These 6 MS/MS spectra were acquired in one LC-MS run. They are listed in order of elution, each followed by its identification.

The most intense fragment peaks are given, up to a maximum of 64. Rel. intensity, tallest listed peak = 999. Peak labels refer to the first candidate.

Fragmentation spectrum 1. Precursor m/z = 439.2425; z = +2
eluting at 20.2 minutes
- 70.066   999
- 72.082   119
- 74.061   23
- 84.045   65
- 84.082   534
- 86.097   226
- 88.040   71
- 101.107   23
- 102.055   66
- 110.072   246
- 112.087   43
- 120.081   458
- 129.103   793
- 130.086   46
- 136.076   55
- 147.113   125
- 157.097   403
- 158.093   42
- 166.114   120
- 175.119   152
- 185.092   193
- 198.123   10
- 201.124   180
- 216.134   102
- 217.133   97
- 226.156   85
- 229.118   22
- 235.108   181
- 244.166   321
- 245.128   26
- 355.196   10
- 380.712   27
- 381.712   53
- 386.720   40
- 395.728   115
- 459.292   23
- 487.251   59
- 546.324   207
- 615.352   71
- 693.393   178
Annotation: 147.113 y1, 244.166 y2, 459.292 y4, 546.324 y5, 693.393 y6, 395.728 y7^2, 185.092 b2, 129.103 y1-18, 130.086 y1-17, 226.156 y2-18, 386.720 y7-18^2, 157.097 a2, 198.123 int(SK-18), 216.134 int(SK), 217.133 int(PF-28), 235.108 int(FS), 245.128 int(PF), 70.066 immonium P, 84.082 immonium K-17, 101.107 immonium K, 120.081 immonium F
Best hit: SPFSSKPK (prob. 99%)
Share of listed intensity explained: 75%
Backbone bonds with an ion: 6 of 7
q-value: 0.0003

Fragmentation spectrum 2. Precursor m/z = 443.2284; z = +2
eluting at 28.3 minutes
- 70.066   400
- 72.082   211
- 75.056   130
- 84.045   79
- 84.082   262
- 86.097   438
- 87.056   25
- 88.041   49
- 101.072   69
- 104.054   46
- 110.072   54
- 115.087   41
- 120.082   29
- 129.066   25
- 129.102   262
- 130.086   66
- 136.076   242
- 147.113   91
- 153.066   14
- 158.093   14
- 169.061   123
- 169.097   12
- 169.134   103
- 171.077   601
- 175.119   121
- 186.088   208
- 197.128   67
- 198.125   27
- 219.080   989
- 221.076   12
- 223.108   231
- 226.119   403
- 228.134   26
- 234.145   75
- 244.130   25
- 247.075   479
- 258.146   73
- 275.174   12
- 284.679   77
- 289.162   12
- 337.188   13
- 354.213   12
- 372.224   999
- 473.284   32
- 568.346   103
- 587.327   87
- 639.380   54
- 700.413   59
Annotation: 147.113 y1, 275.174 y2, 372.224 y3, 568.346 y5, 284.679 y5^2, 639.380 y6, 247.075 b2, 129.102 y1-18, 130.086 y1-17, 258.146 y2-17, 354.213 y3-18, 88.041 a1, 219.080 a2, 169.097 int(AP), 169.134 int(PV-28), 197.128 int(PV), 198.125 int(PQ-28), 226.119 int(PQ), 70.066 immonium P, 72.082 immonium V, 84.045 immonium Q-17, 84.082 immonium K-17, 101.072 immonium Q, 104.054 immonium M
Best hit: DMAPVPQK (prob. 99%)
Share of listed intensity explained: 65%
Backbone bonds with an ion: 5 of 7
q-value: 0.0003

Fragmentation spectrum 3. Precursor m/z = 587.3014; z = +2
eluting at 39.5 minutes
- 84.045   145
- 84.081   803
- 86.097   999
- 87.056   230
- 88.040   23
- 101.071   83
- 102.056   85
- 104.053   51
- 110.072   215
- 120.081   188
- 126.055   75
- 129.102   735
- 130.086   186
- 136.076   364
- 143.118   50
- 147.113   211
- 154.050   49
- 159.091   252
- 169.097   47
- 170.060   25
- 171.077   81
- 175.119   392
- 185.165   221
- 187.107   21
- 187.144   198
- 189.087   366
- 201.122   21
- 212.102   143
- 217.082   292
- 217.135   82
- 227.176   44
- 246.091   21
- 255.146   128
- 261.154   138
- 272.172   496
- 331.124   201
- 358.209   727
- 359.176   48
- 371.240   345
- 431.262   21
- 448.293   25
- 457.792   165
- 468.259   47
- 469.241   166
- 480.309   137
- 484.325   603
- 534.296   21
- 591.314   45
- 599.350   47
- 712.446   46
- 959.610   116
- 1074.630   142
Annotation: 147.113 y1, 261.154 y2, 358.209 y3, 599.350 y5, 217.082 b2, 331.124 b3, 129.102 y1-18, 130.086 y1-17, 468.259 y4-18, 469.241 y4-17, 189.087 a2, 359.176 int(NML), 84.045 immonium E-18, 84.081 immonium K-17, 86.097 immonium L/I, 87.056 immonium N, 101.071 immonium Q, 102.056 immonium E, 104.053 immonium M
Best hit: SENMLLQPNK (prob. 99%)
Share of listed intensity explained: 54%
Backbone bonds with an ion: 6 of 9
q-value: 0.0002

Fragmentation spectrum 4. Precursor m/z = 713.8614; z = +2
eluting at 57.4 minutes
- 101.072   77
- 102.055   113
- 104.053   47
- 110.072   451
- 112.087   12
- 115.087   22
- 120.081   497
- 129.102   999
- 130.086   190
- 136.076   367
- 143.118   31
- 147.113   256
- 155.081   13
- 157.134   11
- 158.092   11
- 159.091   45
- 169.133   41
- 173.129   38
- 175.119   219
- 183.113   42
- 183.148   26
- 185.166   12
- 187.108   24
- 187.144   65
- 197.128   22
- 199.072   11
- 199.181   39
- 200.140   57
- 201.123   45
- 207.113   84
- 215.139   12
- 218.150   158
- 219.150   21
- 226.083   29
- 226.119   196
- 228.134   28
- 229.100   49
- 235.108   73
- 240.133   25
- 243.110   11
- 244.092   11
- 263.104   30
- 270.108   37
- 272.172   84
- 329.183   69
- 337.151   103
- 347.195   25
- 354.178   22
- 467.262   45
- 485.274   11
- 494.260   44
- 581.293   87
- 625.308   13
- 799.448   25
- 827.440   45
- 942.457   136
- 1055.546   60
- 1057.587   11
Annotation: 147.113 y1, 218.150 y2, 347.195 y3, 494.260 y4, 581.293 y5, 827.440 y7, 942.457 y8, 1055.546 y9, 244.092 b2, 485.274 b4, 129.102 y1-18, 130.086 y1-17, 200.140 y2-18, 201.123 y2-17, 329.183 y3-18, 226.083 b2-18, 354.178 b3-18, 467.262 b4-18, 102.055 a1, 120.081 immonium F
Best hit: ENKIDFVSFEAK (prob. 99%)
Share of listed intensity explained: 54%
Backbone bonds with an ion: 9 of 11
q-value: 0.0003

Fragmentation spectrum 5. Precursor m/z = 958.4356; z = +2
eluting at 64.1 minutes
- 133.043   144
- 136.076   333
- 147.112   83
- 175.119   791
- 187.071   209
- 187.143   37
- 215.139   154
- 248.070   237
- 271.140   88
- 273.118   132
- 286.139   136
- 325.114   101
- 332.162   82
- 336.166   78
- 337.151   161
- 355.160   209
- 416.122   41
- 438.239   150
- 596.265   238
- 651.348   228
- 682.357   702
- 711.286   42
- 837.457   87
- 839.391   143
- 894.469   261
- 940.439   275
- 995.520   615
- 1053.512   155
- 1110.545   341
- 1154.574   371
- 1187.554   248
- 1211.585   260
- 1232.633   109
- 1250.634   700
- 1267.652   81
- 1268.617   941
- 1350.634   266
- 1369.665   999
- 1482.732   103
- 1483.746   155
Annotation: 175.119 y1, 651.348 y5, 837.457 y7, 894.469 y8, 995.520 y9, 1110.545 y10, 1211.585 y11, 1268.617 y12, 1369.665 y13, 1482.732 y14, 187.071 b2, 416.122 b4-18, 187.143 int(LT-28), 215.139 int(LT), 248.070 int(SC[Carbamidomethyl]), 133.043 immonium C(cam), 1483.746 y14 iso1
Best hit: ADSC[Carbamidomethyl]LTGTDTGSVSFLER (prob. 99%)
Share of listed intensity explained: 53%
Backbone bonds with an ion: 11 of 17
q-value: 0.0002

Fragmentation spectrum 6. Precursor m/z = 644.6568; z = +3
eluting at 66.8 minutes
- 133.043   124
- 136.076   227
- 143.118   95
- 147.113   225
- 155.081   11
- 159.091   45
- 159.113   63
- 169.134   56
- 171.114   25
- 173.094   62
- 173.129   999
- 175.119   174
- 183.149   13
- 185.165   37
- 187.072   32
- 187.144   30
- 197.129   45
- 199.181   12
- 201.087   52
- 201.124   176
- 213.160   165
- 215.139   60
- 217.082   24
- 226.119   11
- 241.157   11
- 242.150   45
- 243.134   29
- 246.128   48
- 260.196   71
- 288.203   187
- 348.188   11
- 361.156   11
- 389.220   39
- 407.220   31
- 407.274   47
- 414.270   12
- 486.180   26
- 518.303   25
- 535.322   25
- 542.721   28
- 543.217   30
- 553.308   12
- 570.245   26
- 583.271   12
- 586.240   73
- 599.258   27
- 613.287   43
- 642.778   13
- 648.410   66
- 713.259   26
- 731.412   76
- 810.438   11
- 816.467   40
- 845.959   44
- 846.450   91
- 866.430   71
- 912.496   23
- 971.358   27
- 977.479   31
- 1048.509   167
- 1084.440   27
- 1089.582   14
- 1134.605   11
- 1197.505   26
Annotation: 147.113 y1, 260.196 y2, 535.322 y4, 648.410 y5, 1134.605 y9, 866.430 y14^2, 201.124 b2, 361.156 b3, 586.240 b10^2, 642.778 b11^2, 518.303 y4-17, 173.129 a2, 215.139 int(EI-28), 242.150 int(LQ), 243.134 int(EI), 389.220 int(LQF), 133.043 immonium C(cam)
Best hit: SIC[Carbamidomethyl]DKGHDEEILQFLK (prob. 99%)
Share of listed intensity explained: 47%
Backbone bonds with an ion: 8 of 15
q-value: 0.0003

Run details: Source species: Arabidopsis thaliana. Recorded for this sample: strain: Col-0; material: roots; treatment: naphthyl acetic acid; dose: 5 µM; time: 3 days after treatment (17 days growth); medium: 0.3x Murashige and Skoog, 1% sucrose, liquid; extract: anti-GFP co-immunoprecipitation of crosslinked microsomes. The sample was digested using trypsin. Mass spectrometer used: Q Exactive.